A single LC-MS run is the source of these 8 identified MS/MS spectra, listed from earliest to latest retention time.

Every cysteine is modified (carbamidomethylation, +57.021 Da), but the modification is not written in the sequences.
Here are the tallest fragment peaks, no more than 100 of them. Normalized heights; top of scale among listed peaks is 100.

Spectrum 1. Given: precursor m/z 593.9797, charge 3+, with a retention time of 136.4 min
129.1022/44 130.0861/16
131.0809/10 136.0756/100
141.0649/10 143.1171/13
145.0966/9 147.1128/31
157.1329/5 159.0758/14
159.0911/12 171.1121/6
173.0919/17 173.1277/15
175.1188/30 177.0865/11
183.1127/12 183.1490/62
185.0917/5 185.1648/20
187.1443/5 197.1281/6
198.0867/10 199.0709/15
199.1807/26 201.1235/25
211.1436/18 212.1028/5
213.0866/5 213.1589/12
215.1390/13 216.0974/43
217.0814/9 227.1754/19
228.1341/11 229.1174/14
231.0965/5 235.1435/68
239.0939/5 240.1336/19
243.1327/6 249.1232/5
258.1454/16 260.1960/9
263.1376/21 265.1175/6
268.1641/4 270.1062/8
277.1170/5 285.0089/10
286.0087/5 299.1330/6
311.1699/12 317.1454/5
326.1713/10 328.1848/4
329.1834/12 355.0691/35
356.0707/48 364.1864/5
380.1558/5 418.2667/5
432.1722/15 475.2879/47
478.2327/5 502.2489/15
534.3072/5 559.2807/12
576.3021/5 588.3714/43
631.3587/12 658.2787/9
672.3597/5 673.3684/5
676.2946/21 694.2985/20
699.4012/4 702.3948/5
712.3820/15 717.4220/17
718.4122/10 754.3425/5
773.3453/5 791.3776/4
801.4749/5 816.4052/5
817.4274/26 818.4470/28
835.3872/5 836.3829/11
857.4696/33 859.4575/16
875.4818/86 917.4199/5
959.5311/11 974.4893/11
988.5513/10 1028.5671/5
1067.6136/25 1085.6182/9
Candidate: VYTNTDPIGTELGGTLK isolated at M+1 (confident)
Chemical formula: C78H127N19O28
Calculated mass: 1777.9098 Da
Matched intensity: 61%
Residues whose order the peaks leave open: V1-Y2, T5-D6, G9-T10, G14-T15
Matched peaks: Y immonium at 136.0756; y9 at 875.4818; a2 at 235.1435; int. PI-CO at 183.1490; y5 at 475.2879; y1-H2O at 129.1022; y6 at 588.3714; int. TN at 216.0974; y9-H2O at 857.4696; y1 at 147.1128; y4-NH3++ at 201.1235; y11-H2O at 1067.6136; b6-H2O at 676.2946; b2 at 263.1376; b6 at 694.2985; int. PI at 211.1436; y7 at 717.4220; y1-NH3 at 130.0861; int. TD-H2O at 199.0709; int. TNTD at 432.1722; int. GT at 159.0758; int. TL at 215.1390; int. IG-CO at 143.1171; int. LGGT at 329.1834; int. LGG at 228.1341; int. DPI at 326.1713; int. TN-H2O at 198.0867; int. GT-H2O at 141.0649; y10 at 988.5513; int. GT-CO at 131.0809; int. TD at 217.0814; y2 at 260.1960; y11 at 1085.6182; int. TL-H2O at 197.1281; int. EL at 243.1327; int. IG at 171.1121; int. TNT-H2O at 299.1330; int. YT at 265.1175; y4 at 418.2667; int. TE at 231.0965; int. TNT at 317.1454; int. DP-CO at 185.0917; y11-H2O++ at 534.3072; int. TL-CO at 187.1443; int. DP at 213.0866; b4 at 478.2327; b3 at 364.1864; b7-H2O at 773.3453; int. PIG at 268.1641; y7-H2O at 699.4012

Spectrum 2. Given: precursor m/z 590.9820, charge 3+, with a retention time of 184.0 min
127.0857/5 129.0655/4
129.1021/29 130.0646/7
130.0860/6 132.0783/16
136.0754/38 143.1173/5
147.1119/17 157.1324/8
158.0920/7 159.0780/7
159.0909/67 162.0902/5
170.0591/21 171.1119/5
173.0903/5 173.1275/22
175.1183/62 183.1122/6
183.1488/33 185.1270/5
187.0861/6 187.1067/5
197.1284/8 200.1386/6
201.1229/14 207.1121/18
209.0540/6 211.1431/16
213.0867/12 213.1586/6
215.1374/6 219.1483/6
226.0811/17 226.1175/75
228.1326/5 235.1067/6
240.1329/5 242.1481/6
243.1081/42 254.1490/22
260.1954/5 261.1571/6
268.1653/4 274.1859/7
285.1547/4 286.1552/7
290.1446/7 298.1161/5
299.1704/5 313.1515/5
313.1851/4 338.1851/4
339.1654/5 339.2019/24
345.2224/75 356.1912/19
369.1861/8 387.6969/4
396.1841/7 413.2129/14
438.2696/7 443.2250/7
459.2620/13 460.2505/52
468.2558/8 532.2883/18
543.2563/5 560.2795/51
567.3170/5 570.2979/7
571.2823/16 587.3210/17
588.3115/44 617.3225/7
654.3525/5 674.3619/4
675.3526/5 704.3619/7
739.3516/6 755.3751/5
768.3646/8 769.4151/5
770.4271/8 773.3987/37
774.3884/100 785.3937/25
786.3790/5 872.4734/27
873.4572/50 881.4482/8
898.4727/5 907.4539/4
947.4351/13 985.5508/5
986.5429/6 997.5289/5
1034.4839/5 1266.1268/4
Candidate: NQLGFPQIVWQN[+0.9840]AVR (confident)
Chemical formula: C81H123N23O22
Calculated mass: 1769.9213 Da
Matched intensity: 58%
Residues whose order the peaks leave open: N1-Q2, P6-Q7
Matched peaks: y6 at 774.3884; y3 at 345.2224; int. PQ at 226.1175; W immonium at 159.0909; y1 at 175.1183; y4 at 460.2505; b5 at 560.2795; y7 at 873.4572; y5 at 588.3115; b2 at 243.1081; b7 at 785.3937; int. PQI at 339.2019; b3 at 356.1912; a5 at 532.2883; b2-NH3 at 226.0811; y5-NH3 at 571.2823; b4 at 413.2129; b7-NH3 at 768.3646; b8-NH3 at 881.4482; int. PQIV at 438.2696; y4-NH3 at 443.2250; b4-NH3 at 396.1841; y2 at 274.1859; y1-NH3 at 158.0920; int. VW at 286.1552; y8 at 986.5429; int. QL at 242.1481; int. IV at 213.1586; int. QLG at 299.1704; b8 at 898.4727; int. LG at 171.1119; b9 at 997.5289; b3-NH3 at 339.1654; int. LG-CO at 143.1173; b5-NH3 at 543.2563; y6++ at 387.6969; b3-H2O at 338.1851

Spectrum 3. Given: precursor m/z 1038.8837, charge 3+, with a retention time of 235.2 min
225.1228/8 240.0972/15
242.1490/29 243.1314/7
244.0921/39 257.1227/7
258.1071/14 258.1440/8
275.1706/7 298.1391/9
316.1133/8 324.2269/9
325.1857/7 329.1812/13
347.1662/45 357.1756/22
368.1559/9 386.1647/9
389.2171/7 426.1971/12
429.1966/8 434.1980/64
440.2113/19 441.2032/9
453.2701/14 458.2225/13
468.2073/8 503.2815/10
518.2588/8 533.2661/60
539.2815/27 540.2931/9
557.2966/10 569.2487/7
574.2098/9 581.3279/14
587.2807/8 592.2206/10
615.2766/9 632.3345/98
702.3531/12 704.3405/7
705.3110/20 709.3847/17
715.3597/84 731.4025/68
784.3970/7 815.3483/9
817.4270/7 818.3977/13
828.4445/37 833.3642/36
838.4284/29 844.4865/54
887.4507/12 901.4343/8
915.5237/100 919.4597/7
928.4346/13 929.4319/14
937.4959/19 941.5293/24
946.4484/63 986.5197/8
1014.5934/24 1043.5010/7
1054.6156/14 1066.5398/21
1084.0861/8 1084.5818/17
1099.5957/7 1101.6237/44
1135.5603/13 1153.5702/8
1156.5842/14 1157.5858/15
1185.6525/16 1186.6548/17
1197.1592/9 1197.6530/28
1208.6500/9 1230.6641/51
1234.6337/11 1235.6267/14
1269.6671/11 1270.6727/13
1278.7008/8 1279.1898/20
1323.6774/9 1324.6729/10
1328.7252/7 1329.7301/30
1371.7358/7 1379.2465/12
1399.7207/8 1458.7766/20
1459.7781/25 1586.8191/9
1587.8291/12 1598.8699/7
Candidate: DAGLTVYPVAEAAEKADLIMILLPDEVQK isolated at M+2 (fairly confident)
Chemical formula: C140H230N32O45S
Calculated mass: 3111.6414 Da
Matched intensity: 22%
Residues whose order the peaks leave open: D1-G3, P8-A16, D17-I19, P24-D25, E26-V27, Q28-K29
Matched peaks: y6 at 715.3597; b3 at 244.0921; y7 at 828.4445; y22++ isotope at 1197.6530; b6-H2O at 539.2815; y8 at 941.5293; b4 at 357.1756; b5-H2O at 440.2113; y10 isotope at 1186.6548; y10 at 1185.6525; y9 at 1054.6156; a4 at 329.1812; b5 at 458.2225; b16 isotope at 1587.8291; y23-H2O++ at 1269.6671; y4 at 503.2815; b6 at 557.2966; b16 at 1586.8191; y22++ at 1197.1592; y2-NH3 at 258.1440; y2 at 275.1706

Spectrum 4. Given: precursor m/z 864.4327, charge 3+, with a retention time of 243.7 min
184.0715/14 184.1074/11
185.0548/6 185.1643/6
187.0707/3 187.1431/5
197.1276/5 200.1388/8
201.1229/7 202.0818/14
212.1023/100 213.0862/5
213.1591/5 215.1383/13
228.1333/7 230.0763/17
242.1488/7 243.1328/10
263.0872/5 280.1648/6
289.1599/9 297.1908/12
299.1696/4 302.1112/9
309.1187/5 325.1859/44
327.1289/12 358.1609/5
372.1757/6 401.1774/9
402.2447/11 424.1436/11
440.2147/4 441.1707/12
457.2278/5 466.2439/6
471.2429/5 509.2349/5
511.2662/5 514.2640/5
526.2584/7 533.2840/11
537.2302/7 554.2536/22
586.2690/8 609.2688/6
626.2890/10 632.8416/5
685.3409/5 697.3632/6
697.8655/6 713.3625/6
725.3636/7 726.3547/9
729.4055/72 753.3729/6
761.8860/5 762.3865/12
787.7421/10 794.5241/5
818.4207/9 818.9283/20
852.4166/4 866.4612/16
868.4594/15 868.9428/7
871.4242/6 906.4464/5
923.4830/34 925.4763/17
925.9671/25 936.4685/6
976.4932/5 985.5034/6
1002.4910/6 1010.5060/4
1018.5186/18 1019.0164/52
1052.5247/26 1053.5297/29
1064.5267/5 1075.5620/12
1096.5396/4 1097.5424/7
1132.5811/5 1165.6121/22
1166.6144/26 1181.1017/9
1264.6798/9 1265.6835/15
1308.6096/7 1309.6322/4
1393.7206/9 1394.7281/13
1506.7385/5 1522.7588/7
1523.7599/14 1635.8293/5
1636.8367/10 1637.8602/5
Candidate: NDPNIWDVLEEVIEGHPVMLNR isolated at M+2 (confident)
Chemical formula: C114H177N31O36S
Calculated mass: 2588.2693 Da
Matched intensity: 61%
Residues whose order the peaks leave open: N1-D2, D7-V8, P17-V18, N21-R22
Matched peaks: y6 at 729.4055; y17++ isotope at 1019.0164; int. PNI at 325.1859; y8 at 923.4830; y9 isotope at 1053.5297; y10 isotope at 1166.6144; y9 at 1052.5247; b5 at 554.2536; y10 at 1165.6121; y14++ isotope at 818.9283; y17++ at 1018.5186; y16++ at 925.4763; b2 at 230.0763; y7 at 866.4612; y11 isotope at 1265.6835; a2 at 202.0818; y13 isotope at 1523.7599; y12 isotope at 1394.7281; b4 at 441.1707; y13++ isotope at 762.3865; b3 at 327.1289; y4 at 533.2840; b4-NH3 at 424.1436; y3 at 402.2447; y14 isotope at 1636.8367; int. PNIWD at 626.2890; int. WDV at 401.1774; y12 at 1393.7206; y2 at 289.1599; y14++ at 818.4207; y11 at 1264.6798; y13 at 1522.7588; a5 at 526.2584; int. PNIWDV at 725.3636; b5-NH3 at 537.2302; int. LEE at 372.1757; y13-NH3++ at 753.3729; y12++ isotope at 697.8655; y12++ at 697.3632; y13++ at 761.8860; int. EEV at 358.1609; int. VLEE at 471.2429; int. PNIW at 511.2662; y14 at 1635.8293; int. IWDV at 514.2640; b3-H2O at 309.1187; y11++ at 632.8416; int. DVLE at 457.2278; int. DPNI at 440.2147

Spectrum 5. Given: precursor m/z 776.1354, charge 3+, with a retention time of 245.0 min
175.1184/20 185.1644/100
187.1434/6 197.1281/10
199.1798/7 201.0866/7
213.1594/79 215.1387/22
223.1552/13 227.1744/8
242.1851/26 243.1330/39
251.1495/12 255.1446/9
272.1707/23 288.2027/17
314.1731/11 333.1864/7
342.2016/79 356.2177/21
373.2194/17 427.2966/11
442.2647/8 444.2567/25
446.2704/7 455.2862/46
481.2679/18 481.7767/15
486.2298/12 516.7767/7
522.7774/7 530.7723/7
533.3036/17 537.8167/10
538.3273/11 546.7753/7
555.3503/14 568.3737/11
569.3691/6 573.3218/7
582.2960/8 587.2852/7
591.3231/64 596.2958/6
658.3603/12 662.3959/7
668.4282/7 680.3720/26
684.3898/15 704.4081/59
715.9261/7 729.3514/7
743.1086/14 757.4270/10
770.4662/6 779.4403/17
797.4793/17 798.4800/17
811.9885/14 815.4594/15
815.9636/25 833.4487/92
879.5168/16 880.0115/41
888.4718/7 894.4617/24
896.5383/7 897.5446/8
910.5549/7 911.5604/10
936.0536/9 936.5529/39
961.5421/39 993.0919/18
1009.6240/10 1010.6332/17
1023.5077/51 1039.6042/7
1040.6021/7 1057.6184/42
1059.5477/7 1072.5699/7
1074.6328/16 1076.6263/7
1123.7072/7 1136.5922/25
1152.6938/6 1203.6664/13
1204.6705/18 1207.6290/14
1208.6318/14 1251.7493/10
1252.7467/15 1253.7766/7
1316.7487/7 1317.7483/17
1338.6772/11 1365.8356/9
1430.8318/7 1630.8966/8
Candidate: ILDIIKAELLELKEIFATPR isolated at M+1 (confident)
Chemical formula: C109H185N25O30
Calculated mass: 2324.3719 Da
Matched intensity: 46%
Residues whose order the peaks leave open: A7-E8
Matched peaks: y7 at 833.4487; b3 at 342.2016; y5 at 591.3231; y6 at 704.4081; b4 at 455.2862; y15++ isotope at 880.0115; y8 at 961.5421; y16++ isotope at 936.5529; y14++ isotope at 815.9636; y4 at 444.2567; y2 at 272.1707; int. ELL at 356.2177; y1 at 175.1184; y10 isotope at 1204.6705; y8++ at 481.2679; y11 isotope at 1317.7483; y3 at 373.2194; b9 isotope at 1010.6332; y9 at 1074.6328; y15++ at 879.5168; b11 isotope at 1252.7467; y14++ at 815.4594; y10 at 1203.6664; b5 at 568.3737; b11 at 1251.7493; b9 at 1009.6240; y9++ at 537.8167; y16++ at 936.0536; y2-NH3 at 255.1446; int. IKAE at 442.2647; b2 at 227.1744; b8 isotope at 897.5446; a2 at 199.1798; y11 at 1316.7487; b8 at 896.5383

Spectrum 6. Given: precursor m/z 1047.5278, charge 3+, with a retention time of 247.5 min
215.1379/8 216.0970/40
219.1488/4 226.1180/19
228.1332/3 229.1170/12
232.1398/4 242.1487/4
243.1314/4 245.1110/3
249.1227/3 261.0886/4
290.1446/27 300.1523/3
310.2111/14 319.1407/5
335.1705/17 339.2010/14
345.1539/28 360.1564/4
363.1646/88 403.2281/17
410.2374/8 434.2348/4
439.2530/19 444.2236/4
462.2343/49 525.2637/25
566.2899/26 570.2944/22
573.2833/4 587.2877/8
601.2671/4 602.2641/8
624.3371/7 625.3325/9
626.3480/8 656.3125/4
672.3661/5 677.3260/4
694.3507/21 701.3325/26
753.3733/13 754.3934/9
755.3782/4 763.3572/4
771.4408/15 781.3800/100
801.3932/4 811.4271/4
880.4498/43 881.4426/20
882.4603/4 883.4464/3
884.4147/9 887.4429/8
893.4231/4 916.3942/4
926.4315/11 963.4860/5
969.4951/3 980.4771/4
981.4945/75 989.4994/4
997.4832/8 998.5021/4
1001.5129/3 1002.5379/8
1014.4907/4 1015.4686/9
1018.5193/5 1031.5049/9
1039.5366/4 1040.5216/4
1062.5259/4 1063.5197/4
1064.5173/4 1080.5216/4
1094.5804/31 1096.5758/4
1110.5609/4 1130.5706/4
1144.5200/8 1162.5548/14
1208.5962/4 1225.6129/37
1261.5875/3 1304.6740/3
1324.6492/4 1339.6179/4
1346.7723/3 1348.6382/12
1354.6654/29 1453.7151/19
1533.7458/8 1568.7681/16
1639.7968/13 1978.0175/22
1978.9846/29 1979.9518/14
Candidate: NTFVPLVEMMPQLADVEMLTVSQYLDR isolated at M+1 (confident)
Chemical formula: C139H223N33O43S3
Calculated mass: 3138.5440 Da
Matched intensity: 75%
Residues whose order the peaks leave open: N1-T2, P5-L6, E8-M9, P11-L13, D26-R27
Matched peaks: y6 at 781.3800; b3 at 363.1646; y8 at 981.4945; b4 at 462.2343; y7 at 880.4498; b2 at 216.0970; y10 at 1225.6129; y9 at 1094.5804; y11 at 1354.6654; b3-H2O at 345.1539; y2 at 290.1446; int. PLVEMM at 701.3325; y4 at 566.2899; int. PQLAD at 525.2637; y17 at 1978.0175; int. PLVEM at 570.2944; y5 at 694.3507; int. PLVE at 439.2530; int. PQ at 226.1180; y12 at 1453.7151; a3 at 335.1705; y3 at 403.2281; y13 at 1568.7681; b7 at 771.4408; int. VPL at 310.2111; int. PQL at 339.2010; b10 at 1162.5548; y14 at 1639.7968; int. VE at 229.1170; b9 at 1031.5049; int. LT at 215.1379; int. PQLA at 410.2374; int. PQLADV at 624.3371; y8-H2O at 963.4860; b6 at 672.3661; b4-H2O at 444.2236; b8-H2O at 882.4603; int. EM at 261.0886; y5-NH3 at 677.3260; a4 at 434.2348; int. QL at 242.1487; y17-H2O++ at 980.4771; b9-NH3 at 1014.4907; y17++ at 989.4994; int. VEM at 360.1564; y10-NH3 at 1208.5962; b8-NH3 at 883.4464; int. TF at 249.1227; int. LAD at 300.1523

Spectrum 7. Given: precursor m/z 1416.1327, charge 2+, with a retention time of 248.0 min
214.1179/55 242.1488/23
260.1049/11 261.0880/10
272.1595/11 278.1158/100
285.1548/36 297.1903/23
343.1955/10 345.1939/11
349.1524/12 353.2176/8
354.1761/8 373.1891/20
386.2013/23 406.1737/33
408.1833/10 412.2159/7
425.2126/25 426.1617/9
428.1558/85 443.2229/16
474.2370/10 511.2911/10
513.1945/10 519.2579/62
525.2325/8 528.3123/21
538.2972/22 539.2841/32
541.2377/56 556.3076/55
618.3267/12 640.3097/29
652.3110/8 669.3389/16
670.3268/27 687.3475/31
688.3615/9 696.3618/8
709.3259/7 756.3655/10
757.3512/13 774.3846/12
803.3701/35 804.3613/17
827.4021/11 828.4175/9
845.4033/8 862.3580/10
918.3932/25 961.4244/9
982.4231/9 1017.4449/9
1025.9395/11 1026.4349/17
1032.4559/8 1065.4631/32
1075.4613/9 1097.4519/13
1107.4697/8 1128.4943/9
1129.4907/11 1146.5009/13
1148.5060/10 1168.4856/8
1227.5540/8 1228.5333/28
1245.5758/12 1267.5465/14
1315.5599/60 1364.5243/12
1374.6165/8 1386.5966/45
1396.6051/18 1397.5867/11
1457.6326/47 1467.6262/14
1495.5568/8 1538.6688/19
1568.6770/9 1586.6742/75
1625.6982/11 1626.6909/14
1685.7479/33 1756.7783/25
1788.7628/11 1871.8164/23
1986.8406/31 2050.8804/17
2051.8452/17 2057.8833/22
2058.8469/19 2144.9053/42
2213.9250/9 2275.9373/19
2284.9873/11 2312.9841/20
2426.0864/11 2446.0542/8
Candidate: NVATGLMSADDAVEAASYFDYVIGAMQ, carrying a sodium ion in place of a proton (+21.982 Da) at an undetermined site (fairly confident)
Matched peaks: y2 at 278.1158; y14 at 1586.6742; y5 at 519.2579; y11 at 1315.5599; b2 at 214.1179; b6 at 556.3076; y13 at 1457.6326; y12 at 1386.5966; y20 at 2144.9053; b3 at 285.1548; y4 at 406.1737; y15 at 1685.7479; y9 at 1065.4631; b6-NH3 at 539.2841; y18 at 1986.8406; b7 at 687.3475; y10 at 1228.5333; b7-NH3 at 670.3268; b5-H2O at 425.2126; y8 at 918.3932; y16 at 1756.7783; int. IGA at 242.1488; y17 at 1871.8164; b4 at 386.2013; b6-H2O at 538.2972; y19 at 2057.8833; a6 at 528.3123; b22 at 2312.9841; int. IGAM at 373.1891; y21 at 2275.9373; b7-H2O at 669.3389; b5 at 443.2229; b8-NH3 at 757.3512; b12 at 1146.5009; y6 at 618.3267; b13 at 1245.5758; y3 at 349.1524; b8 at 774.3846; b9-H2O at 827.4021; a22 at 2284.9873; y2-H2O at 260.1049; b23 at 2426.0864; int. VAT at 272.1595; b12-H2O isotope at 1129.4907; b8-H2O at 756.3655; int. ATGL at 343.1955; y2-NH3 at 261.0880; b21 at 2213.9250; b11 at 1075.4613; y14-H2O at 1568.6770; b12-H2O at 1128.4943; b13-H2O at 1227.5540; y23 at 2446.0542; b14 at 1374.6165

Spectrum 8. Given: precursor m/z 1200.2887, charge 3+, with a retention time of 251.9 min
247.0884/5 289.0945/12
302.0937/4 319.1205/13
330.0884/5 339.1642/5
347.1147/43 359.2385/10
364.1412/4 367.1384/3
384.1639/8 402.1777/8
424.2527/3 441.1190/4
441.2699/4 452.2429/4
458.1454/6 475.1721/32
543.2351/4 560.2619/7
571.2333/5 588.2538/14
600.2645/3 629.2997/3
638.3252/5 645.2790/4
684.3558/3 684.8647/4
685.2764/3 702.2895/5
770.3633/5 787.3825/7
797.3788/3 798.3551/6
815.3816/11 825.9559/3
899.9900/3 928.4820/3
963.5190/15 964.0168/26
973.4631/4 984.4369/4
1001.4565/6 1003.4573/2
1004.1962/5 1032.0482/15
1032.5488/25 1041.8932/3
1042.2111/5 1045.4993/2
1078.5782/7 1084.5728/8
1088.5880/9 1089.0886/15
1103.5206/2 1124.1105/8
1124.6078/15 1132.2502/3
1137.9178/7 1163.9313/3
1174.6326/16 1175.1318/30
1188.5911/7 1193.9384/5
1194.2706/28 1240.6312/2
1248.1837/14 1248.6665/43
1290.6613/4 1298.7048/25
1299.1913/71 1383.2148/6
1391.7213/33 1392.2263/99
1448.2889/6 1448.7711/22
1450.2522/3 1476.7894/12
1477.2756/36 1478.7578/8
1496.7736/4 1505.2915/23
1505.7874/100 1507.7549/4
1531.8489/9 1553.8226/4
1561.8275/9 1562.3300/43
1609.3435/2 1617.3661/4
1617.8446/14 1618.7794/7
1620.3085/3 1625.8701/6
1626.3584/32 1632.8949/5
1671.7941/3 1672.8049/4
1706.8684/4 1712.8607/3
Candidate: WCQLGGLWTFTALHGAFGLIGFMLRQFEIAR isolated at M+2 (confident)
Chemical formula: C170H250N44O39S2
Calculated mass: 3595.8373 Da
Matched intensity: 69%
Residues whose order the peaks leave open: W1-C2, G15-F17, G18-I20, G21-E28, I29-R31
Matched peaks: y27++ isotope at 1505.7874; y24++ isotope at 1392.2263; y28++ isotope at 1562.3300; b2 at 347.1147; y24++ at 1391.7213; b3 at 475.1721; y29++ isotope at 1626.3584; y21++ isotope at 1175.1318; prec-NH3+++ isotope at 1194.2706; y17++ isotope at 964.0168; y18++ isotope at 1032.5488; y23++ at 1298.7048; y27++ at 1505.2915; y21++ at 1174.6326; y17++ at 963.5190; y18++ at 1032.0482; y20++ isotope at 1124.6078; y19++ isotope at 1089.0886; b4 at 588.2538; y22++ at 1248.1837; a2 at 319.1205; y26++ at 1476.7894; b7 at 815.3816; y3 at 359.2385; y19++ at 1088.5880; y28++ at 1561.8275; y20++ at 1124.1105; int. CQL at 402.1777; a7 at 787.3825; a4 at 560.2619; y29++ at 1625.8701; b3-NH3 at 458.1454; y24-NH3++ at 1383.2148; y25++ at 1448.2889; b8 at 1001.4565; b7-NH3 at 798.3551; prec-NH3+++ at 1193.9384; b6 at 702.2895; b4-NH3 at 571.2333; y14-H2O at 1632.8949; a8 at 973.4631; b8-NH3 at 984.4369; y27-NH3++ at 1496.7736; b14 isotope at 1672.8049; b5 at 645.2790; y29-NH3++ at 1617.3661; y11++ at 684.3558; b6-NH3 at 685.2764; b14 at 1671.7941; y14++ at 825.9559; b7-H2O at 797.3788

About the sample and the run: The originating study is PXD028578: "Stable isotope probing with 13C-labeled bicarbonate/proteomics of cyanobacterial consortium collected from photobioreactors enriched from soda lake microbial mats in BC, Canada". Sample details: organism: cyanobacterial consortium (Candidatus Phormidium alkaliphilum with heterotrophic bacteria); material: cell pellet; treatment: 13C-bicarbonate (2% 13C); setting: stirred photobioreactor, 16:8 h light:dark. Protein digestion was performed with trypsin. Recorded with HCD fragmentation (instrument: Q Exactive).